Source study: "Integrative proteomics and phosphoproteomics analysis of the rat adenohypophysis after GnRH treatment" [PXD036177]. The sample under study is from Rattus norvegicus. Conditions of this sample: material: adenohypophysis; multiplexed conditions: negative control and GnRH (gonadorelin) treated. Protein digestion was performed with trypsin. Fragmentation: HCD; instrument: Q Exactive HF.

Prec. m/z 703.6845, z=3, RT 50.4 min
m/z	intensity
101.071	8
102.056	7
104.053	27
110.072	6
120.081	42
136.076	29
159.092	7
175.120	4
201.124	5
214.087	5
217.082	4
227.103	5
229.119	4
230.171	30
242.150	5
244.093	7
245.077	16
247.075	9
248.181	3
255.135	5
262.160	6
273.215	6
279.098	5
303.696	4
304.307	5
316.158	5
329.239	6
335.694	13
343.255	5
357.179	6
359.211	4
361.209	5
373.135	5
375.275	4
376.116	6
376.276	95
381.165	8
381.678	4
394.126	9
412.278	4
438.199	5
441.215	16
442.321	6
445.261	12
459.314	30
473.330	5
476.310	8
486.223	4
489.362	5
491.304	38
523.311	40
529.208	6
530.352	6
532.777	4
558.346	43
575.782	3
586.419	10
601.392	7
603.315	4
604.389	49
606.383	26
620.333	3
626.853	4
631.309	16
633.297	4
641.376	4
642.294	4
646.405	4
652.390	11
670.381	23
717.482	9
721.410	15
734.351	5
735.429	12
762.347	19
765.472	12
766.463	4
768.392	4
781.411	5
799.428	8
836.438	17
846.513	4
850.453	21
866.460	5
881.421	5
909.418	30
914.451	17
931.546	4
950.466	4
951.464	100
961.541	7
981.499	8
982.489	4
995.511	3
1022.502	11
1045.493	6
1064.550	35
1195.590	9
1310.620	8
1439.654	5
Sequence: [TMT6plex]-SQLYDDLMDEFM[Oxidation]K[TMT6plex], 99%
Elemental formula: C87[13C]8H147N17[15N]2O30S2
Calculated mass: 2108.0212 Da
Matched intensity: 62%
From protein: Malic enzyme (Me2, A0A0G2K502)
Residues: 242-254
Observed mass: 2108.032 Da
Stretches of unproven order: S1-Q2
Assignments:
101.071,Q immonium
102.056,E immonium
104.053,M immonium
120.081,F immonium
136.076,Y immonium
201.124,internal-DL-CO
217.082,internal-DE-CO
229.119,internal-DL
230.171,tag ion
242.150,internal-QL
245.077,internal-DE
247.075,internal-MD
262.160,y2^2
279.098,internal-YD
303.696,y3-CH4SO^2
335.694,y3^2
376.116,internal-MDE
376.276,y1
394.126,internal-YDD
445.261,b2
459.314,y2-CH4SO
523.311,y2
530.352,a3
558.346,b3
606.383,y3-CH4SO
670.381,y3
721.410,b4
735.429,y4-CH4SO
781.411,y4-H2O
799.428,y4
836.438,b5
850.453,y5-CH4SO
914.451,y5
951.464,b6
981.499,y6-CH4SO
1045.493,y6
1064.550,b7
1195.590,b8
1310.620,b9
1439.654,b10